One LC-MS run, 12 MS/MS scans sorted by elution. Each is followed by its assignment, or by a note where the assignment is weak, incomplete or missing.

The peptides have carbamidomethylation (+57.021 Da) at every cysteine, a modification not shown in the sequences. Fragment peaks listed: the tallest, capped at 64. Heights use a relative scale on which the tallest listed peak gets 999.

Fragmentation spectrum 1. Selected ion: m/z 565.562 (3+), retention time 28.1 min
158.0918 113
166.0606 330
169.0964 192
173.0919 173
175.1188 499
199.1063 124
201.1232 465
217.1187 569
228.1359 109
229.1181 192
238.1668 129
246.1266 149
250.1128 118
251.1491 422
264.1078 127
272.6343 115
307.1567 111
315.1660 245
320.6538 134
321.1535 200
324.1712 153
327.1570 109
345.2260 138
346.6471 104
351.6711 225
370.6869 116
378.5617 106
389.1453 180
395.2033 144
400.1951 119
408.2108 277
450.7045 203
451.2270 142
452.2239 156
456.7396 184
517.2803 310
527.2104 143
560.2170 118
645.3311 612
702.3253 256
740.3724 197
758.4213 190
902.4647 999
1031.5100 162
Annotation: no ion series assigned
Candidates, best first: no reliable match

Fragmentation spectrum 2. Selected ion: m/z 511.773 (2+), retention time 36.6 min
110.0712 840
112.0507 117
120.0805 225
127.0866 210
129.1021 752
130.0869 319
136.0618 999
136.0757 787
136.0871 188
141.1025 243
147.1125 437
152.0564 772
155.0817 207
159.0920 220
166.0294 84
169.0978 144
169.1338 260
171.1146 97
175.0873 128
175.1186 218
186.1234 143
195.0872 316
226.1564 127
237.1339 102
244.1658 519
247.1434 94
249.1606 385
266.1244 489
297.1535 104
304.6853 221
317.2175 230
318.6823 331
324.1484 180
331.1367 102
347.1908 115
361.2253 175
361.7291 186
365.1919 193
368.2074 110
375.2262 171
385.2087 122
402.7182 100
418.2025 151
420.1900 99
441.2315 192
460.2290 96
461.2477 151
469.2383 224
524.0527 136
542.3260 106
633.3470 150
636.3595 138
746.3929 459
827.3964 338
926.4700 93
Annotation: no ion series assigned
Candidates, best first: no confident match

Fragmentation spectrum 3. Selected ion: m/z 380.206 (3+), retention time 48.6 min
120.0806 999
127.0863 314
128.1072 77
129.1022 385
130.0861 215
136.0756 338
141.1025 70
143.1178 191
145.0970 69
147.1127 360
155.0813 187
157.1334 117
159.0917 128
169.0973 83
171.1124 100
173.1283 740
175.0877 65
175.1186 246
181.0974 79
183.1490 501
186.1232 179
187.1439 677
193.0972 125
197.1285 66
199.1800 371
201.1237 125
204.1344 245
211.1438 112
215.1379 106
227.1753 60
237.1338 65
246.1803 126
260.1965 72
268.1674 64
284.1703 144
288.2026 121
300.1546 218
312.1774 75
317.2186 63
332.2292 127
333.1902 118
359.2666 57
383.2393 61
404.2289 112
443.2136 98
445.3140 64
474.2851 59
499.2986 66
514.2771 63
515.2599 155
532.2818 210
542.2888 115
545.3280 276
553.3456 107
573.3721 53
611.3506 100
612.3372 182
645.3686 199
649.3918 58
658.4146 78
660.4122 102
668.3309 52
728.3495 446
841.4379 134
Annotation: 173.1283 is a2, 175.1186 is y1, 201.1237 is b2, 312.1774 is y2, 443.2136 is y3, 542.2888 is y4, 728.3495 is y6, 841.4379 is y7
Candidates, best first:
- TVPIGEVMHR	0.95
Formula: C49H83N15O14S
Explained intensity: 17%
Cleavages seen: 7 of 9

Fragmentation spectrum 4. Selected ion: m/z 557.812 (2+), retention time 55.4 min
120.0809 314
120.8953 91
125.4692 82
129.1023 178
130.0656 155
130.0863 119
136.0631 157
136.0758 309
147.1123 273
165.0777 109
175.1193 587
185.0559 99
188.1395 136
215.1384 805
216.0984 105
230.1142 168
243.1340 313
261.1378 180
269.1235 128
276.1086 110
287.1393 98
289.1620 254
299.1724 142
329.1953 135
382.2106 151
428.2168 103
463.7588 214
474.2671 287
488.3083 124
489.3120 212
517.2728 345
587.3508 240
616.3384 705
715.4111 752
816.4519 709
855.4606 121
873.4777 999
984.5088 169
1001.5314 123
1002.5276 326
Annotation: no ion series assigned
Candidates, best first: unknown

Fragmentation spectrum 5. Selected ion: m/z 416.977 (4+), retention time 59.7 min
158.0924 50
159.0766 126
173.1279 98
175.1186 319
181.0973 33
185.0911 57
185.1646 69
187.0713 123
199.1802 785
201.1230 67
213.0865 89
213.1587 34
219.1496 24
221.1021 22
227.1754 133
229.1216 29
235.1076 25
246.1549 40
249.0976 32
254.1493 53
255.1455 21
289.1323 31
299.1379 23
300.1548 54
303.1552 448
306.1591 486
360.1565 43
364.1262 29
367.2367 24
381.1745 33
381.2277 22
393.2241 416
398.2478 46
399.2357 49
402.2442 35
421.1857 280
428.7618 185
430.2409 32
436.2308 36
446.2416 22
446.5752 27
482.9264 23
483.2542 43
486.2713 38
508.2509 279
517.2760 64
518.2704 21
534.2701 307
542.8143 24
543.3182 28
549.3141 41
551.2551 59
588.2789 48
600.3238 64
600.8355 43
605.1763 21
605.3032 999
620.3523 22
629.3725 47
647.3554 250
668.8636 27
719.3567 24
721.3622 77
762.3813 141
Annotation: 158.0924 is y1-NH3, 173.1279 is a2, 175.1186 is y1, 201.1230 is b2, 255.1455 is y2-NH3, 428.7618 is y7^2, 446.2416 is y11^3, 446.5752 is y11^3 M+1, 486.2713 is y8^2, 542.8143 is y9^2, 543.3182 is y9^2 M+1, 600.3238 is y10^2, 629.3725 is y5, 668.8636 is y11^2
Candidates, best first:
- TVQHDLDARPLFPR	0.90
Formula: C74H117N23O21
Explained intensity: 14%
Cleavages seen: 8 of 13

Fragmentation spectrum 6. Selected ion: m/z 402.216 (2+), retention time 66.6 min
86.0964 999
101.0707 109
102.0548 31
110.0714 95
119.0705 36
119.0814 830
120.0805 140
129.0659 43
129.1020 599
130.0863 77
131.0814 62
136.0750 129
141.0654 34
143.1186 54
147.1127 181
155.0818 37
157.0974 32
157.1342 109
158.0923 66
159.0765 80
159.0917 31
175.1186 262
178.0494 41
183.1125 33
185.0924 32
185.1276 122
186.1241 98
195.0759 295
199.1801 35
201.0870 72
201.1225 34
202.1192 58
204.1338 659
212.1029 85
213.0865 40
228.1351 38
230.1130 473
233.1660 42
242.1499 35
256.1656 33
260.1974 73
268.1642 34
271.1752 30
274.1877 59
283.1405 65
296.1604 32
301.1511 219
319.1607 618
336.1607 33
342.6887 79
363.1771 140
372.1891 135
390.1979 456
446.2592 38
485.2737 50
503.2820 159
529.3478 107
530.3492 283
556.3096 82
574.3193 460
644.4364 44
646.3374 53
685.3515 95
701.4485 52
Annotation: 86.0964 is Imm-L/I, 102.0548 is Imm-E, 129.1020 is y1-H2O, 130.0863 is y1-NH3, 147.1127 is y1, 186.1241 is y2-H2O, 204.1338 is y2, 283.1405 is b3-H2O, 301.1511 is b3, 372.1891 is y4-H2O, 390.1979 is y4, 485.2737 is y5-H2O, 503.2820 is y5
Candidates, best first:
- NSVLGEGK	0.60
- something else	0.40

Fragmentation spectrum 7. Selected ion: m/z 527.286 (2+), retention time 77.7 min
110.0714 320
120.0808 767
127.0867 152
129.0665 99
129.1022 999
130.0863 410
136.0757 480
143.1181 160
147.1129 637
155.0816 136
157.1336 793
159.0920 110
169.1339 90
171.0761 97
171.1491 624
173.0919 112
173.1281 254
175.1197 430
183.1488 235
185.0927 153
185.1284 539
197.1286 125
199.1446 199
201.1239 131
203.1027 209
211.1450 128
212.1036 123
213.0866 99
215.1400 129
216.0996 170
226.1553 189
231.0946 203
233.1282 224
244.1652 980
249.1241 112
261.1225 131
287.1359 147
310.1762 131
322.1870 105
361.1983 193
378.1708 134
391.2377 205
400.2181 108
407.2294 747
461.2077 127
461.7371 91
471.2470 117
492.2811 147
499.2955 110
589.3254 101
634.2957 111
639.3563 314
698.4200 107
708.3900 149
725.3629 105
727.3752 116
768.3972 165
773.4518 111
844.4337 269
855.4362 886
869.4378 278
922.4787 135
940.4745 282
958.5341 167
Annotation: 120.0808 is Imm-F, 129.1022 is y1-H2O, 130.0863 is y1-NH3, 147.1129 is y1, 157.1336 is a2, 185.1284 is b2, 226.1553 is y2-H2O, 244.1652 is y2, 391.2377 is y3, 461.7371 is y8-H2O^2, 492.2811 is y4, 639.3563 is y5, 768.3972 is y6, 869.4378 is y7, 922.4787 is y8-H2O, 940.4745 is y8
Candidates, best first:
- IATEFTFPK	0.99
Formula: C51H76N10O14
Explained intensity: 42%
Cleavages seen: 8 of 8

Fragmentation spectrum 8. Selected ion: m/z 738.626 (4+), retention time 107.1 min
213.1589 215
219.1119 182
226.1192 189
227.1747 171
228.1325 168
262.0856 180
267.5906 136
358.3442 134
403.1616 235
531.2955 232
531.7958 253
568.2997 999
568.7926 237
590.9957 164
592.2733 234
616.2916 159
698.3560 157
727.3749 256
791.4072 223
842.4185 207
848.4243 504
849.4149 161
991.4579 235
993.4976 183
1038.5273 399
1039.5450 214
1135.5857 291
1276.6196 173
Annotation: no ion series assigned
Candidates, best first: no reliable match

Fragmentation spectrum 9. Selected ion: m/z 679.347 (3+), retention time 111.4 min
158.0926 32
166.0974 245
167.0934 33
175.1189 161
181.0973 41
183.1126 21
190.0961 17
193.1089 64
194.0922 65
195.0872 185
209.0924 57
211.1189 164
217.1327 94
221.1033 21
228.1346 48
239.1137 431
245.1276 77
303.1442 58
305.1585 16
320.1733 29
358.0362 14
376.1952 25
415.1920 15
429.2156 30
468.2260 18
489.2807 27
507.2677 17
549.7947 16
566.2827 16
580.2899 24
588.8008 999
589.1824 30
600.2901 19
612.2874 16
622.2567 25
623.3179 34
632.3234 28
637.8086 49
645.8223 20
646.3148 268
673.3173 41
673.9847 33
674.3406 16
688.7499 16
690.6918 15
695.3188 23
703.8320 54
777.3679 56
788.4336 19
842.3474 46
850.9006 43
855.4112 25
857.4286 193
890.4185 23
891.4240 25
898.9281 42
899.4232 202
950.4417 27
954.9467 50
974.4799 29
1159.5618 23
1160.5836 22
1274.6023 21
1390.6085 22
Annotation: no ion series assigned
Candidates, best first: none found

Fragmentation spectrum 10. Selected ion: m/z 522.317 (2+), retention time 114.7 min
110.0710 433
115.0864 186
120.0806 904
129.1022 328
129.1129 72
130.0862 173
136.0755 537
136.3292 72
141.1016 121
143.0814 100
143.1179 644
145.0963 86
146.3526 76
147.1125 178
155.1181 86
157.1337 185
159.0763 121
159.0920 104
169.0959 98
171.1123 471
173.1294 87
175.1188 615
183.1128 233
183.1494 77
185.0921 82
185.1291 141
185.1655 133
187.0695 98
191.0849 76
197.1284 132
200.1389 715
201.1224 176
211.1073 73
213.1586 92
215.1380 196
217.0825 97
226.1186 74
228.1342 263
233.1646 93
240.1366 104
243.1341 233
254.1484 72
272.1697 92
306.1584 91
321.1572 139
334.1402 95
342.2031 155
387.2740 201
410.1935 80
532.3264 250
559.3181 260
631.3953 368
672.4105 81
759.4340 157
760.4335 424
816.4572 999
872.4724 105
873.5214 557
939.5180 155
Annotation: 129.1129 is Imm-R, 143.1179 is a2, 171.1123 is b2, 175.1188 is y1, 306.1584 is y2, 342.2031 is internal-VLE, 532.3264 is y4, 631.3953 is y5, 760.4335 is y6, 873.5214 is y7
Candidates, best first:
- AVLEVLLMR	0.95
Formula: C47H86N12O12S
Explained intensity: 28%
Cleavages seen: 6 of 8

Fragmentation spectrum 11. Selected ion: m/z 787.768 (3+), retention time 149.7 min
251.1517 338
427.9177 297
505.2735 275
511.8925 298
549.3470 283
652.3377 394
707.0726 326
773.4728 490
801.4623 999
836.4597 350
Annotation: 505.2735 is y5, 652.3377 is y6, 801.4623 is b7, 836.4597 is y8
Candidates, best first:
- LRDLGFVPGETVQIIAFGPFGK	0.60
- something else	0.40

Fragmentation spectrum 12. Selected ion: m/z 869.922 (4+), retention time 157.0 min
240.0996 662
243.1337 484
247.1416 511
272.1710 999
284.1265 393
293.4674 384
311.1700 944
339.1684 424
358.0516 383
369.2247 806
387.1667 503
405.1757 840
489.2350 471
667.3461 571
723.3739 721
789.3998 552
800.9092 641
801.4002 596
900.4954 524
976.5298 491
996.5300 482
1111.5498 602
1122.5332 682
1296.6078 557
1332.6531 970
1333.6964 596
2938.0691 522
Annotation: no ion series assigned
Candidates, best first: not identified

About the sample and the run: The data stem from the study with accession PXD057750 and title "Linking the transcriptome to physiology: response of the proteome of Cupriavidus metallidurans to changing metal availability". Derived from Cupriavidus metallidurans CH34. Sample conditions: medium: Tris-buffered mineral salt medium with sodium gluconate. Proteolysis was carried out with trypsin. Tandem mass spectra were obtained on Orbitrap Exploris 480 by means of HCD fragmentation.